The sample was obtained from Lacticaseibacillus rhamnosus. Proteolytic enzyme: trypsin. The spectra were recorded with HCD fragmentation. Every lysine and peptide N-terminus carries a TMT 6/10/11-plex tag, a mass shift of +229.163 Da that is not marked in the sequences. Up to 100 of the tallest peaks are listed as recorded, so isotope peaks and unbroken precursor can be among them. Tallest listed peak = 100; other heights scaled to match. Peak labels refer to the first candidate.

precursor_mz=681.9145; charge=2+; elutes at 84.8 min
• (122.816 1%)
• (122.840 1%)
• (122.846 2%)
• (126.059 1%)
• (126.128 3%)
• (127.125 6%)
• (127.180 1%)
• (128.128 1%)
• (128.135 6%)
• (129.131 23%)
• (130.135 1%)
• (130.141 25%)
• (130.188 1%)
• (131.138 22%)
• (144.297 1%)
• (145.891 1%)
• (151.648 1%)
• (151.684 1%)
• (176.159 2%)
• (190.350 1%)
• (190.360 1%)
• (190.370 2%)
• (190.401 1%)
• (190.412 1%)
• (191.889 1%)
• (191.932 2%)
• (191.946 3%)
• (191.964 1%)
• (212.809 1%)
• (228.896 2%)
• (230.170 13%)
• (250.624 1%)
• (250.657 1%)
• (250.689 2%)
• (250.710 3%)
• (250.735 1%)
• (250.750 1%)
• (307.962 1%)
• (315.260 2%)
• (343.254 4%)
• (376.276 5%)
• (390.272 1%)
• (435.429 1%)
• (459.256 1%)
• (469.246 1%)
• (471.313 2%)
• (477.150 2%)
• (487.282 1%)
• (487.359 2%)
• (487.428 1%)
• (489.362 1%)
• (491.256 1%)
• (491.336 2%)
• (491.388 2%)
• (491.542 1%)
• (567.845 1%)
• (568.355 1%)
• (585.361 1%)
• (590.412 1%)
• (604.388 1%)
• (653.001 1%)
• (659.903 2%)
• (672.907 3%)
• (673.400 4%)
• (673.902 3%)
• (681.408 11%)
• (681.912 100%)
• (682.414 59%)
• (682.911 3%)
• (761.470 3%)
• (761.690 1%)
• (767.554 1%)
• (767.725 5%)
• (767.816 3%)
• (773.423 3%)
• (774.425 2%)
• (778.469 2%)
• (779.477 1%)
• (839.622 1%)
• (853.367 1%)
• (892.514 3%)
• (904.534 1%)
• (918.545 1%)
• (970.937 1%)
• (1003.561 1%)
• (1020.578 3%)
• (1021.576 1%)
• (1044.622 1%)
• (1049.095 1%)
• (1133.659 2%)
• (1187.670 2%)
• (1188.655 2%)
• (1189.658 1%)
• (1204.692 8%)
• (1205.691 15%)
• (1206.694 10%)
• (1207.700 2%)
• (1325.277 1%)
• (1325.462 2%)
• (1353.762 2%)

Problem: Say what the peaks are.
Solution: 376.28 [y1]; 489.36 [y2]; 590.41 [y3]; 778.47 [y5]; 892.51 [y6]; 1020.58 [y7]; 343.25 [b1]; 471.31 [b2]; 585.36 [b3]; 773.42 [b5]; 1003.56 [y7-17]; 315.26 [a1]; 672.91 [prec-18^2+]; 673.40 [prec-17^2+]; 681.91 [prec^2+]; 230.17 [whole tag]; 126.13 [tag reporter]; 127.13 [tag reporter]; 128.13 [tag reporter]; 128.14 [tag reporter]; 129.13 [tag reporter]; 130.14 [tag reporter]; 130.14 [tag reporter]; 131.14 [tag reporter]; 673.90 [prec-17^2+ iso1]; 682.41 [prec^2+ iso1]; 682.91 [prec^2+ iso2]; 774.43 [b5 iso1]; 779.48 [y5 iso1]; 1021.58 [y7 iso1]

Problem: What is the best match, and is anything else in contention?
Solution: LQNGMTLK, probability 99%